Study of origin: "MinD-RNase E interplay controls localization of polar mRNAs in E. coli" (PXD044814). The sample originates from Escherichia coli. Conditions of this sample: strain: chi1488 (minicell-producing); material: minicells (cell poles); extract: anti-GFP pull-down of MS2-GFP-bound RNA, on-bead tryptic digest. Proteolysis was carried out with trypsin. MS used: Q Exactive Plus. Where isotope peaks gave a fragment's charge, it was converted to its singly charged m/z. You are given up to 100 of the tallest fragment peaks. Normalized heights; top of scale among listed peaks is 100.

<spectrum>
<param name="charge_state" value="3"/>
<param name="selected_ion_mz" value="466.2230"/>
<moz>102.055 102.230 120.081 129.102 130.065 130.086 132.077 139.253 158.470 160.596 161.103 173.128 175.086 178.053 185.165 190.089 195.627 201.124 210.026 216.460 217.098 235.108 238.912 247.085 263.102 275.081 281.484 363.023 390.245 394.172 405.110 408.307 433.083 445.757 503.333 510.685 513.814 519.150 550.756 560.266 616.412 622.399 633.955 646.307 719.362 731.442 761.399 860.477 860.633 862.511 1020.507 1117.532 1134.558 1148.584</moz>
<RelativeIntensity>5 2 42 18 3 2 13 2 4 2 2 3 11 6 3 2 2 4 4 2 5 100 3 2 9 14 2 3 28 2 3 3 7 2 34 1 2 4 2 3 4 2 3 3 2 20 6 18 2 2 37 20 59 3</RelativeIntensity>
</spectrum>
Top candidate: DFNC(cam)EDIISRK - 99%
Matched intensity: 78%; Bonds covered: 7 of 10; Protein: 3-oxoacyl-[acyl-carrier-protein] synthase 2 (fabF, P0AAI7); Residues: 56-66; Taxon: Escherichia coli; Neutral mass: 1395.647 Da; Residues whose order the peaks leave open: D1-F2, S9-K11
Marked peaks:
imm. E: 102.055
imm. F: 120.081
y1-H2O+: 129.102
y1-NH3+: 130.086
int. IS-CO: 173.128
y3++: 195.627
int. IS: 201.124
a2+: 235.108
int. NC(cam)-CO: 247.085
b2+: 263.102
int. NC(cam): 275.081
y3+: 390.245
y4+: 503.333
int. NC(cam)ED: 519.150
y5+: 616.412
y6+: 731.442
y7+: 860.477
y8+: 1020.507
y9-NH3+: 1117.532
y9+: 1134.558